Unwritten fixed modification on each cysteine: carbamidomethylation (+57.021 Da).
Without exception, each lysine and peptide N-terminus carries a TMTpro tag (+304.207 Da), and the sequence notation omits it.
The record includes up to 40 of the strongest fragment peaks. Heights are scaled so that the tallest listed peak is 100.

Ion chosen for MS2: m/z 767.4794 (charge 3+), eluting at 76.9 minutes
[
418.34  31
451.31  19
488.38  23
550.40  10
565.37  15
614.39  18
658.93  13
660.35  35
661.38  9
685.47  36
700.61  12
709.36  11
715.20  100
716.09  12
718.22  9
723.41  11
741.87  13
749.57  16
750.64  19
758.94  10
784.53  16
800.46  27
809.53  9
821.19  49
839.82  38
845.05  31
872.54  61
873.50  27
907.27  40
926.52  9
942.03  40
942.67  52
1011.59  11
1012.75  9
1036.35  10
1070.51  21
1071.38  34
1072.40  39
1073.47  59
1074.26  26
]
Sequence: LPAVVVLKPDGDVLTR
Confidence in the match: 0.99
Mods: only the fixed ones | Chemical formula: C93[13C]14H184N22[15N]4O28 | Calculated monoisotopic mass: 2299.4124 Da | Precursor mass error: +1.7 ppm | Share of listed intensity explained: 49% | Bonds covered: 7 of 15 | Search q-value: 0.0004 | Protein: Nucleoredoxin-like protein 1 (NXNL1, Q96CM4) | Position in protein: 120-135 | Taxon: Homo sapiens | Order not fixed by the main ion series: P2-V4, L7-K8, P9-D10, G11-D12, V13-R16
Peak labels: 488.38 y4, 660.35 y6 +GD, 872.54 y8 +PD, 709.36 y10^2 +LK, 758.94 y11^2 +V, 942.03 y15^2, 418.34 b1 +L, 685.47 b4 +PAV, 784.53 b5 +V, 715.20 b8^2 +VLK, 821.19 b10^2 +PD, 907.27 b12^2 +GD, 700.61 y10-H2O^2, 661.38 y6 13C, 873.50 y8 13C

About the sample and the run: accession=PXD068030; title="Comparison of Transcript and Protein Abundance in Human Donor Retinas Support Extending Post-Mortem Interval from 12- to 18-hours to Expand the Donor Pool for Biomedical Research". Biological source: Homo sapiens. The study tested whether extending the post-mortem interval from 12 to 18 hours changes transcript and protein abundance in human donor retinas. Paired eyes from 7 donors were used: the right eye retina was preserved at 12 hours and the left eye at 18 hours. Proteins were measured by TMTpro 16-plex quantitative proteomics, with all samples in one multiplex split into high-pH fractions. Conditions of this sample: material: retina (macular punch inferior to fovea); mixed in multiplex: post-mortem interval 12 h and 18 h, 7 donors; fraction: high pH fraction 34% acetonitrile. Cleavage enzyme: trypsin. Instrument and fragmentation method: Orbitrap Eclipse, CID. Fragment tolerance: 0.5 m/z.